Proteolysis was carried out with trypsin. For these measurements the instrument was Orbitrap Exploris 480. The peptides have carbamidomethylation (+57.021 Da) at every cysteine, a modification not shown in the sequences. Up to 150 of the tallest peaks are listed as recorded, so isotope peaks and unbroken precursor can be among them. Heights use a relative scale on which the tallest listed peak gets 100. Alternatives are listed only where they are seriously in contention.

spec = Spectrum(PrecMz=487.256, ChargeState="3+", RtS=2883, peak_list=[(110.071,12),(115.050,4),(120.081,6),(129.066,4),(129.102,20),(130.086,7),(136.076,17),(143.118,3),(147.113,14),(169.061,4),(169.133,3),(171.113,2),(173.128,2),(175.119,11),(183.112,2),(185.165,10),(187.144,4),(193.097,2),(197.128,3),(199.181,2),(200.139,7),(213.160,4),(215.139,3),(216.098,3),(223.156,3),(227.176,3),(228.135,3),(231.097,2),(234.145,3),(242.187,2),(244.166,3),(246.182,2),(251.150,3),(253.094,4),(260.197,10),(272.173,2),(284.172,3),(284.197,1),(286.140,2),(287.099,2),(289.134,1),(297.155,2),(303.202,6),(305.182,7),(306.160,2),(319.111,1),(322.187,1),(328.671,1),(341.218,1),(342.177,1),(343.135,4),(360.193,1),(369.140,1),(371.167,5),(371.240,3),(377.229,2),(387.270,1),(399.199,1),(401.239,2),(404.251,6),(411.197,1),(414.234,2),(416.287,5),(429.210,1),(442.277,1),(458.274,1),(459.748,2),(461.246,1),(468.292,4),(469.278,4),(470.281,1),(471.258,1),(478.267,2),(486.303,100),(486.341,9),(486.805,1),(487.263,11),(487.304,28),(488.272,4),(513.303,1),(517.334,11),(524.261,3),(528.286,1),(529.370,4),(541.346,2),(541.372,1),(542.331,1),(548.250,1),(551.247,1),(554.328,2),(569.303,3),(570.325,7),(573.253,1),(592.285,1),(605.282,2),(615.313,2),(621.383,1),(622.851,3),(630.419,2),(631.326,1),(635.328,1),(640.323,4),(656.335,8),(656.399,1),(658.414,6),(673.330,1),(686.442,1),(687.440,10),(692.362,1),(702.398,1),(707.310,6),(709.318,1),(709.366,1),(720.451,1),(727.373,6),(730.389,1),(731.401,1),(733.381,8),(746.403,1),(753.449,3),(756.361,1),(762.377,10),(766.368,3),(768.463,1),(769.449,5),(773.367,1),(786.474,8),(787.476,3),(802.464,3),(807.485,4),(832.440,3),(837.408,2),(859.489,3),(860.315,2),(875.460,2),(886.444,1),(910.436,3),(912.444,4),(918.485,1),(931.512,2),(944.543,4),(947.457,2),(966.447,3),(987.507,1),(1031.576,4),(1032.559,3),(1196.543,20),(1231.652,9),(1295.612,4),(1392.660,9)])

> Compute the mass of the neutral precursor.
1458.746 Da = 3 × (m/z − 1.00728).

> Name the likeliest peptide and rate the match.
{"KGDLVGYASGLDHK": 0.99}

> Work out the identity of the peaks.
110.071 is imm. H, 129.102 is y1-H2O, 130.086 is y1-NH3, 136.076 is imm. Y, 147.113 is y1, 284.172 is y2, 328.671 is y6++, 399.199 is y3, 414.234 is b4, 513.303 is b5, 542.331 is a6, 569.303 is y5, 570.325 is b6, 656.335 is y6, 709.366 is y7-H2O, 727.373 is y7, 733.381 is b7, 947.457 is y9
Probable second peptide in the scan: SQTLTVVKDDDIK (3+, m/z 487.93): 216.098 is b2, 260.197 is y2, 605.282 is y5, 832.440 is y7, 931.512 is y8, 1032.559 is y9